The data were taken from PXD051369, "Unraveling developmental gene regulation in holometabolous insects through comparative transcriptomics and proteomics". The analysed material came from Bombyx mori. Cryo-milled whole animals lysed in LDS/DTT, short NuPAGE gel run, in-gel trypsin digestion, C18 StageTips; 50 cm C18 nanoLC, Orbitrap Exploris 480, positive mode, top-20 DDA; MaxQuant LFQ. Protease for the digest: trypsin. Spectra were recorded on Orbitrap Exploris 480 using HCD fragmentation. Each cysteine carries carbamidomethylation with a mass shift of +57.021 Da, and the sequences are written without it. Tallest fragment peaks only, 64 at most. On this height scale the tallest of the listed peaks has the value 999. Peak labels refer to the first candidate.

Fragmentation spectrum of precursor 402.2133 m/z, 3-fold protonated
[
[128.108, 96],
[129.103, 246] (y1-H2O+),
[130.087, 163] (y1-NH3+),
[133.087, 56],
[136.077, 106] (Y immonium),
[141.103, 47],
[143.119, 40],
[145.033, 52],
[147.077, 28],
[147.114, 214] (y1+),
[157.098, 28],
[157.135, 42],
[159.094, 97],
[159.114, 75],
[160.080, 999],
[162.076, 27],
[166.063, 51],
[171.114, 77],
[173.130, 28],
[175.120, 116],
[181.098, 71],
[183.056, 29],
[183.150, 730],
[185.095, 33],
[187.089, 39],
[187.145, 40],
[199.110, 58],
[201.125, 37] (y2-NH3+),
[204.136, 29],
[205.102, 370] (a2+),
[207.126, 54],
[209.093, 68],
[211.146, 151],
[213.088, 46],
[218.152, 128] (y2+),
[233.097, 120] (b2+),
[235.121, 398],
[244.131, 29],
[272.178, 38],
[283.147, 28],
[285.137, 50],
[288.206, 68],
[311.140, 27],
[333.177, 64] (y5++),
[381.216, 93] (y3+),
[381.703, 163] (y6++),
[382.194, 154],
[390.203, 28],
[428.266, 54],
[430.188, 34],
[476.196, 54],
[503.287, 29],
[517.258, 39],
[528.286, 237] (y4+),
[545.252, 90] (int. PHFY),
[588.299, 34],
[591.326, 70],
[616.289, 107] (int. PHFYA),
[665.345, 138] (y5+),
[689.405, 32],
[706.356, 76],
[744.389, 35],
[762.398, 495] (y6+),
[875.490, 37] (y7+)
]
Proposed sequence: MTPLPHFYAK - 99%
PTMs: none | Molecular formula: C58H85N13O13S | Calculated monoisotopic mass: 1203.6111 Da | Precursor mass error: +5.8 ppm | Bonds covered: 8 of 9 | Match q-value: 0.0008 | Measured neutral mass: 1203.618 Da | Stretches of unproven order: M1-T2